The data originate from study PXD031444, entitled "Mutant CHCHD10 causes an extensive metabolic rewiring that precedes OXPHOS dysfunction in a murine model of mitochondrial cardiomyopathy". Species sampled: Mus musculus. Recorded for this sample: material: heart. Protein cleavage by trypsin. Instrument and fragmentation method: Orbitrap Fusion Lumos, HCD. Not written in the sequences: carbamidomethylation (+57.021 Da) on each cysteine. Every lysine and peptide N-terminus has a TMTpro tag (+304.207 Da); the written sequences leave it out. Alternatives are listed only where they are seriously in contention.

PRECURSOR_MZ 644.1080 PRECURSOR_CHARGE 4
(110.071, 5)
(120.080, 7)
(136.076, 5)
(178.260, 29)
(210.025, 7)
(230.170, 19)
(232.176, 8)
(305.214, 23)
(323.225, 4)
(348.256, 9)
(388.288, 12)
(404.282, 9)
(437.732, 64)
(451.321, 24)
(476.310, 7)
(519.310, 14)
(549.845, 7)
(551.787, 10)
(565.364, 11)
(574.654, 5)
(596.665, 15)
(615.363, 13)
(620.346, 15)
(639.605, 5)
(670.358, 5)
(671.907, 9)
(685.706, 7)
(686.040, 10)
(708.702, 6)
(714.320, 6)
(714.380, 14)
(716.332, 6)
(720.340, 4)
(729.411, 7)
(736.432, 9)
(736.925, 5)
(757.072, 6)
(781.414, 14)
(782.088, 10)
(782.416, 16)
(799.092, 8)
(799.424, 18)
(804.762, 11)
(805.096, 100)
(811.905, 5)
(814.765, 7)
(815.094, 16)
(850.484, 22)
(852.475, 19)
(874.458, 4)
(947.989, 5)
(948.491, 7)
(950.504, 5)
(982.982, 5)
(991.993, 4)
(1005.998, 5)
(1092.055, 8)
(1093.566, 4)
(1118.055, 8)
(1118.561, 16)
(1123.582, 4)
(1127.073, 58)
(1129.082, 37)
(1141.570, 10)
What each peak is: y1 451.321; y2 565.364; y5 874.458; y5++ 437.732; y7++ 551.787; y11++ 811.905; y12+++ 685.706; b1 404.282; b2 519.310; b3++ 476.310; b4++ 549.845; b5++ 615.363; b6++ 671.907; b7++ 736.432; b9++ 850.484; y4-H2O 799.424; parent-H2O++++ 639.605; imm F 120.080; cleaved tag 305.214; y12+++ isotope 686.040
Top hit: VDKFMIELDGTENK plus a sodium ion in place of a proton (+21.982 Da), site not determined
Assignment confidence: 90%
Protein's organism: Mus musculus
Measured neutral mass: 2572.403 Da